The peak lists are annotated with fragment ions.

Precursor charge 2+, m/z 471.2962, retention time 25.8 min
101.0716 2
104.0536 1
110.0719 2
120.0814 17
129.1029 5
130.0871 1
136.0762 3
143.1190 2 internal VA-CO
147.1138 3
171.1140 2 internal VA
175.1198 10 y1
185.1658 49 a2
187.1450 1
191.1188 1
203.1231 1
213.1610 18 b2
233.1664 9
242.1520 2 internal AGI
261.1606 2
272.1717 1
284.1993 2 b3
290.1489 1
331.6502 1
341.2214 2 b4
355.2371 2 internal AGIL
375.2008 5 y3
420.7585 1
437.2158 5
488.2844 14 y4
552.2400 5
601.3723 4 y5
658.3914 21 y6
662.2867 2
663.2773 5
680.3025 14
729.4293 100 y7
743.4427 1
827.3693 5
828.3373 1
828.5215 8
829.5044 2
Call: LVAGILAER, firm
Mass error: +7.7 ppm
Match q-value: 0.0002
From protein: Lactate utilization protein (C3Y92_12615, A0A4V0YQZ5)
Residues the ladder does not order: L1-V2, A7-E8

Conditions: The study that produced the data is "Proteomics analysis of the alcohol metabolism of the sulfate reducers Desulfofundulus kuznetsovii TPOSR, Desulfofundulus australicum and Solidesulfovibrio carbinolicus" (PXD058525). Cleaved with trypsin. The instrument was Orbitrap Exploris 480, and the fragmentation method was HCD.